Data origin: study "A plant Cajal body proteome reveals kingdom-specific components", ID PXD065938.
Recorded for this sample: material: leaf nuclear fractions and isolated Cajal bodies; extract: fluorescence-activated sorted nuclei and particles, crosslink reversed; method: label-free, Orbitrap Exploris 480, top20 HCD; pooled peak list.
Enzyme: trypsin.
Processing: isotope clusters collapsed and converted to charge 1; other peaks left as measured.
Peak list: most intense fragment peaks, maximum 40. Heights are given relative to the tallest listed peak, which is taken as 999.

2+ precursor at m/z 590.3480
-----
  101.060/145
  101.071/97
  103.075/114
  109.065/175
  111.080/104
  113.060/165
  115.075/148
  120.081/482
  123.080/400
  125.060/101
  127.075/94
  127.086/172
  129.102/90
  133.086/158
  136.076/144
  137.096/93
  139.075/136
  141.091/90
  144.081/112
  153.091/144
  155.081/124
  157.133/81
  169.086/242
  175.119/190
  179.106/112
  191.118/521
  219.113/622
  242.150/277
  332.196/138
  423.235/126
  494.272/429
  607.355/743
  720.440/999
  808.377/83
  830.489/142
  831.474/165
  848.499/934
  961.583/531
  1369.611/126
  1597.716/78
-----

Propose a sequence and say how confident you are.
AFLQLLATFR 0.99

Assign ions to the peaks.
* 101.071 = imm(Q)
* 120.081 = imm(F)
* 175.119 = y1
* 191.118 = a2
* 219.113 = b2
* 242.150 = int LQ
* 332.196 = b3
* 423.235 = y3
* 494.272 = y4
* 607.355 = y5
* 720.440 = y6
* 830.489 = y7-H2O
* 831.474 = y7-NH3
* 848.499 = y7
* 961.583 = y8

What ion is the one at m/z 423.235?
m/z 423.235 corresponds to y3, i.e. the last 3 residues (TFR), charge 1+.

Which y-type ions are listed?
y1, y3, y4, y5, y6, y7 and y8.